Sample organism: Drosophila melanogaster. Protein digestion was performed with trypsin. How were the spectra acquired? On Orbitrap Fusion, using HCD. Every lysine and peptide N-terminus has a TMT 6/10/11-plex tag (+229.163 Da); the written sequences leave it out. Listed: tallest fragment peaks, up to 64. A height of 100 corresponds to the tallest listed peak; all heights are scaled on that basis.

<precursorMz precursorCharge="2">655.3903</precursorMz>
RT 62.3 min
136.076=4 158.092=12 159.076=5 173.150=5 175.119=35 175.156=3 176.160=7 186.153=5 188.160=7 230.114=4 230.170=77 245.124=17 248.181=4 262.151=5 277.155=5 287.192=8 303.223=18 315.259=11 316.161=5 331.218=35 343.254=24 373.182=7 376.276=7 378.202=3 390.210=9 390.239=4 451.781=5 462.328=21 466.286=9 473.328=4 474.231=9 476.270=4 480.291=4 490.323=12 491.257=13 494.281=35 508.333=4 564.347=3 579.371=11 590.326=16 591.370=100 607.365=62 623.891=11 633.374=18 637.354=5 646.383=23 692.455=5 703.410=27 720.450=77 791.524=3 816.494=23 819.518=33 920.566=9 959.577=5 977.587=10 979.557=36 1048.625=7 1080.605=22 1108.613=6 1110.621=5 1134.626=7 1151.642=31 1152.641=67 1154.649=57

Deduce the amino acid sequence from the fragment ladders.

The precursor m/z of 655.3903 at charge 2+ translates to a neutral mass of 1308.766 Da.

Start at 19.018 (water plus a proton) and follow the y series from the C-terminus:
y1 175.119: +156.101 = R
y2 262.151: +87.032 = S
y ion 390.210: +128.059 = a gap (could be Q, or A + G, in either order)
y ion 491.257: +101.047 = T
y ion 590.326: +99.069 = V
y ion 703.410: +113.084 = L/I
y ion 816.494: +113.084 = L/I
y ion 979.557: +163.063 = Y
Last y ion to MH+: 330.22 = T with the terminal +229.16

Beginning at a proton (1.007), read the b ions from the N-terminus:
b1 331.218: +330.211 = T with the terminal +229.16
b2 494.281: +163.063 = Y
b3 607.365: +113.084 = L/I
b4 720.450: +113.085 = L/I
b5 819.518: +99.068 = V
b6 920.566: +101.048 = T
b7 977.587: +57.021 = G
b8 1048.625: +71.038 = A
From the final b ion to the whole peptide (MH+ minus water): 243.14 = a gap (could be R + S, in either order)

The peptide in the match is TYLLVTGASR, at 1308.760 Da by calculation. Note that the steps do not separate L from I.

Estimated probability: 99%
Identified fragments:
136.076,imm(Y)
158.092,y1-NH3
159.076,internal-TG
175.119,y1
230.114,internal-TGA
230.170,tag ion
245.124,y2-NH3
262.151,y2
277.155,internal-YL
303.223,a1
316.161,y3-NH3
331.218,b1
373.182,y4-NH3
390.210,y4
390.239,internal-YLL
466.286,a2
474.231,y5-NH3
476.270,b2-H2O
491.257,y5
494.281,b2
579.371,a3
590.326,y6
607.365,b3
646.383,precursor-H2O^2+
692.455,a4
703.410,y7
720.450,b4
791.524,a5
816.494,y8
819.518,b5
920.566,b6
959.577,b7-H2O
977.587,b7
979.557,y9
1048.625,b8